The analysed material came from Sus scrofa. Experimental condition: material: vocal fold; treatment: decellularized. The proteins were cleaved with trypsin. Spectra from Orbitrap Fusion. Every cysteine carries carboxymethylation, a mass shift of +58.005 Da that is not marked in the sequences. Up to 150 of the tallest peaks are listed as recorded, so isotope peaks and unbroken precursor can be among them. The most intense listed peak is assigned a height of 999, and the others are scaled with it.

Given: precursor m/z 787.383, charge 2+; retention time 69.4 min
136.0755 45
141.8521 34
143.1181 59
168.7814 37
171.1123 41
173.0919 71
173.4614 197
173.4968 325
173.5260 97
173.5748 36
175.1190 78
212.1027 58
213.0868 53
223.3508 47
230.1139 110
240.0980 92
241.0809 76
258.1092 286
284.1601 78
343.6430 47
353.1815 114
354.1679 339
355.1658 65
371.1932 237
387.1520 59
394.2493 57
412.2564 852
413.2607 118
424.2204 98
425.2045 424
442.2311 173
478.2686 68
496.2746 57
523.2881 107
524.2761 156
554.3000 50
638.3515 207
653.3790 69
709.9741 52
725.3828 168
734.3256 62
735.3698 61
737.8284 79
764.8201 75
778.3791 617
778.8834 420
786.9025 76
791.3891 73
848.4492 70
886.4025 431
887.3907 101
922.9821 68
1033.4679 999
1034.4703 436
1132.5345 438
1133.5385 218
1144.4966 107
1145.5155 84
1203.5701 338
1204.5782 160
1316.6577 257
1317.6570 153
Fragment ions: y4 412.2564, y6 638.3515, y7 725.3828, y8 886.4025, y10 1132.5345, y11 1203.5701, y12 1316.6577, b2 258.1092, b3 371.1932, b4 442.2311, b9 1033.4679, b2-H2O 240.0980, b2-NH3 241.0809, b3-H2O 353.1815, b3-NH3 354.1679, b4-H2O 424.2204, b4-NH3 425.2045, b5-H2O 523.2881, b5-NH3 524.2761, b10-H2O 1144.4966, a2 230.1139, parent-H2O(2+) 778.3791, int AV-CO 143.1181, int AV 171.1123, y4 M+1 413.2607, parent-H2O(2+) M+1 778.8834, b9 M+1 1034.4703, y10 M+1 1133.5385, y11 M+1 1204.5782, y12 M+1 1317.6570
Leading candidate: QELAVFCSPEPPAK (prob. 99%)
PTMs: only the fixed ones
Elemental formula: C70H108N16O23S
Theoretical neutral mass: 1572.7494 Da
Observed mass: 1572.751 Da
Order taken from the database: Q1-E2, V5-F6, P11-K14